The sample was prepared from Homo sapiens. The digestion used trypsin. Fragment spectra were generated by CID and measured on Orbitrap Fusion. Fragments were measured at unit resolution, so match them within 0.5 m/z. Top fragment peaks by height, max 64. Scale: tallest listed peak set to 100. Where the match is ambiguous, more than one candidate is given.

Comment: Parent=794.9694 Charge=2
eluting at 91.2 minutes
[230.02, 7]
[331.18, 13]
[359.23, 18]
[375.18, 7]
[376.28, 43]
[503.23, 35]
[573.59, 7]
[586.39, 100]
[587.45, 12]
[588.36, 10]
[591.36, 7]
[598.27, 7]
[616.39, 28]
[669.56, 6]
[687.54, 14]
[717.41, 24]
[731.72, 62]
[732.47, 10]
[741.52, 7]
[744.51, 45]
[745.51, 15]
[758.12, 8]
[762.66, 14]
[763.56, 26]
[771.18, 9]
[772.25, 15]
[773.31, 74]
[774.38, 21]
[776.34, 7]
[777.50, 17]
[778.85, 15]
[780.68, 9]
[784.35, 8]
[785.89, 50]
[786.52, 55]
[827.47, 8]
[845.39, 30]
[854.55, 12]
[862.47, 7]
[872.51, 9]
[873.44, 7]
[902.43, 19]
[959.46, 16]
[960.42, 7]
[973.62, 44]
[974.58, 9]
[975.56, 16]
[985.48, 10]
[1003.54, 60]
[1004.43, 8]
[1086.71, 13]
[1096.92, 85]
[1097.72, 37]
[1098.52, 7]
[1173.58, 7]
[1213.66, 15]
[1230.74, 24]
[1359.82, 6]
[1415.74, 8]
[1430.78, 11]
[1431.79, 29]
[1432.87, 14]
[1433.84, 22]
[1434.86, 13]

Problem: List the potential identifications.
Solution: [TMT6plex]-EGSITQGTPLK[TMT6plex]
Confidence: very strong

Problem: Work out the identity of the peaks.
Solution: 586.39 [y3]; 1003.54 [b8]; 785.89 [precursor-H2O++]; 744.51 [y5]; 973.62 [y7]; 376.28 [y1]; 503.23 [b3]; 845.39 [b6]; 616.39 [b4]; 717.41 [b5]; 1230.74 [y10]; 902.43 [b7]; 359.23 [b1]; 975.56 [a8]; 1213.66 [b10]; 745.51 [y5 M+1]; 687.54 [y4]; 1086.71 [y8]; 331.18 [a1]; 854.55 [y6-H2O]; 587.45 [y3 M+1]; 985.48 [b8-H2O]; 974.58 [y7 M+1]; 872.51 [y6]; 1004.43 [b8 M+1]; 827.47 [b6-H2O]; 598.27 [b4-H2O]; 1173.58 [y9]; 873.44 [y6 M+1]; 669.56 [y4-H2O]

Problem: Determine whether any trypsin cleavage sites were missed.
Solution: No site was missed.

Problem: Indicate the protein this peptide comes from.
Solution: Nuclear receptor corepressor 2 (NCOR2, Q9Y618), residues 1448 to 1458.

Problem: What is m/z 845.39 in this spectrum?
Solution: m/z 845.39, ion b6, the first 6 residues (EGSITQ), charge 1+.

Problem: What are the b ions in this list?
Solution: b1, b3, b4, b5, b6, b7, b8 and b10.